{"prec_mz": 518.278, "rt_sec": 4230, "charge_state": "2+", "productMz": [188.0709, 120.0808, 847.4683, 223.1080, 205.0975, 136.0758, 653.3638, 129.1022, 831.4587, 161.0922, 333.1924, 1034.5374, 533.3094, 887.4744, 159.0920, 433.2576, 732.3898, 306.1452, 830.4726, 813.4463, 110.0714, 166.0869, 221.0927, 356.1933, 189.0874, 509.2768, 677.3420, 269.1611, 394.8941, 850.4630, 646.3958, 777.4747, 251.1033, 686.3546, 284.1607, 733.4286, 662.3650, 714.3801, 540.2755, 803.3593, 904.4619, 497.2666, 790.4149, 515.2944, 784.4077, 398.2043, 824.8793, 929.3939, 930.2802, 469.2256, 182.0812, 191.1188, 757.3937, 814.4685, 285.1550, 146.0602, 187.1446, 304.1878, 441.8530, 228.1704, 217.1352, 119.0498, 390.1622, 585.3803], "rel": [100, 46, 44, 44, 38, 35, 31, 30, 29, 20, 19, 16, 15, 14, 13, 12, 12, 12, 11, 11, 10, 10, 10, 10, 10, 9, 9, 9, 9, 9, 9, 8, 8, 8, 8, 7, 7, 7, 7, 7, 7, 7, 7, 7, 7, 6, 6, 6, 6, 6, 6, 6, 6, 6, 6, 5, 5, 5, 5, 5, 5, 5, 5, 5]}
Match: TSNSLTVKW (0.99)
PTMs: none; Formula: C46H74N12O15; Theoretical neutral mass: 1034.5397 Da; Cleavages seen: 6 of 8; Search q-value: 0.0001; Protein: Collagen alpha-1(XII) chain (COL12A1, Q99715); Precursor neutral mass: 1034.541 Da; Order not fixed by the main ion series: T1-S2, T6-V7
Fragment ions: y7 = 847.4683 | y1 = 205.0975 | b8 = 831.4587 | a2 = 161.0922 | y2 = 333.1924 | y4 = 533.3094 | imm. W = 159.0920 | b8-18 = 813.4463 | b2 = 189.0874 | precursor-18^2+ = 509.2768 | y5 = 646.3958 | y6 = 733.4286 | y4-18 = 515.2944 | b4 = 390.1622

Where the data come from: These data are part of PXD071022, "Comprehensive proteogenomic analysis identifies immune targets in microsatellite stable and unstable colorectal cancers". Sample from Homo sapiens. HLA class I immunopeptidomics of primary colorectal tumours was combined with matched RNA-seq. The aim was to find tumour-associated and aberrantly expressed tumour-specific antigens, and to test whether microsatellite-stable tumours are antigen poor compared with microsatellite-unstable ones. Each tumour gave one immunoprecipitation, injected twice. Experimental condition: material: primary tumor tissue (colon); clinical group: colorectal adenocarcinoma; extract: HLA class I peptides (W6/32 immunoprecipitation). The peptides were analyzed without enzymatic digestion. Which instrument? Orbitrap Ascend.